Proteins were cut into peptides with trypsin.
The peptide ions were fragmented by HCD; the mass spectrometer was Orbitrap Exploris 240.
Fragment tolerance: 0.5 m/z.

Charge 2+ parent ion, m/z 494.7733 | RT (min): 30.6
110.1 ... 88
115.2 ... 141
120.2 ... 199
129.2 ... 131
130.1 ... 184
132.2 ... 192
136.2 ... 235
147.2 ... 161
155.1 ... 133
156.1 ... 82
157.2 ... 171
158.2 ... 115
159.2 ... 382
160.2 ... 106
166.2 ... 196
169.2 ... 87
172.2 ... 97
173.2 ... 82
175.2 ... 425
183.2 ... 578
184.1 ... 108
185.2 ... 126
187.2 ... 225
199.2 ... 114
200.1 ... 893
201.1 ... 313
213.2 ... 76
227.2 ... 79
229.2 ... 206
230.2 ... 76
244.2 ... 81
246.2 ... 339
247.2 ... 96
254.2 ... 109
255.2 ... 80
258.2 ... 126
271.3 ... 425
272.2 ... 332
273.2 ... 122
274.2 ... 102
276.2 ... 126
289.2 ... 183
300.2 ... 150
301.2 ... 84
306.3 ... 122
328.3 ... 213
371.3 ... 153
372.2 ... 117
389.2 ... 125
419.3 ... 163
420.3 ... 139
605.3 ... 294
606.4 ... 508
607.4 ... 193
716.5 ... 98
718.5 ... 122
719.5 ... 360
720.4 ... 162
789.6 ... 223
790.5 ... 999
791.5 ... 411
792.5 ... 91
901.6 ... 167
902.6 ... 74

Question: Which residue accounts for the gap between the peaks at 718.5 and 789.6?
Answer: The gap comes to 71.1. The residue that fits is alanine (A), residue mass 71.0.

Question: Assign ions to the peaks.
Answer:
ion	m/z
y1+ +R	175.2
y2+ +M	306.3
y3+ +I	419.3
y4+ +W	605.3
y5+ +I	718.5
y6+ +A	789.6
b2+ +AQ	200.1
b3+ +A	271.3
y1-H2O+	157.2
y2-NH3+	289.2
b2-NH3+	183.2
b3-NH3+	254.2
a2+	172.2
W immonium	159.2

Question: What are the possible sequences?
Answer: AQAIWIMR, 0.99

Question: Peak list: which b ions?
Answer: b2 and b3.

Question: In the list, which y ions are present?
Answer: y1, y2, y3, y4, y5 and y6.

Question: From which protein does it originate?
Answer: Larval-specific very high density lipoprotein precursor (726182, A0A7M6UWP8), residues 549 to 556.